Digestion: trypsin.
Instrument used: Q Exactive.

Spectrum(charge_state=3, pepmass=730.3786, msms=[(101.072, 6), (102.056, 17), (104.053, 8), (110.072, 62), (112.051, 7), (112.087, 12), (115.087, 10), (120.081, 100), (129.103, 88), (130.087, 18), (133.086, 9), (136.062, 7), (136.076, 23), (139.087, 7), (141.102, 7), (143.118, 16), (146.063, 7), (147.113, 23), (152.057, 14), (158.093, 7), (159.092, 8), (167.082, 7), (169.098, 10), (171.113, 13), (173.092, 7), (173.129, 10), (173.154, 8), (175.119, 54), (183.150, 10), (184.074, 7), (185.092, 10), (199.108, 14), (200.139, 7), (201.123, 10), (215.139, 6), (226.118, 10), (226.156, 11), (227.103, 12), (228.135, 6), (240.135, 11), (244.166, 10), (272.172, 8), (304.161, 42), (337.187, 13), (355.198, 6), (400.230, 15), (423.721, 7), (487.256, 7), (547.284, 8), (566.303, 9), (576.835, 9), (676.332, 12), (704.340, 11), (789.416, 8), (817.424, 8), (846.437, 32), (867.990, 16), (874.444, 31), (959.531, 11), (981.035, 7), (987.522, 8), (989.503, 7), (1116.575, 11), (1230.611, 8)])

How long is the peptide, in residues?
Length: 19 residues.

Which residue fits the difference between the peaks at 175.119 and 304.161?
Delta = 129.042; match: glutamate (E) (residue mass 129.043).

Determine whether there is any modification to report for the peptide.
None to report.

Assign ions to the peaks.
y1 +R 175.119; y2 +E 304.161; y4 +KD 547.284; y5 +E 676.332; y6 +L 789.416; y7 +G 846.437; y7 2+ 423.721; y8 +I 959.531; b6 704.340; b7 +L 817.424; b8 +G 874.444; b9 +L 987.522; b10 +E 1116.575; b11 +N 1230.611; y1-NH3 158.093; internal GLG 228.135; immonium E 102.056; immonium R-NH3 112.087; immonium Y 136.076

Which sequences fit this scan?
RPYTEGLGLENIGLEKDER
Match probability: 99%

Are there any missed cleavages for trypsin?
1, on the C-terminal side of K16.

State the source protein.
Dihydrolipoyl dehydrogenase (NCU02407, Q7S477), residues 312 to 330.

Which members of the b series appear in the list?
b6, b7, b8, b9, b10 and b11.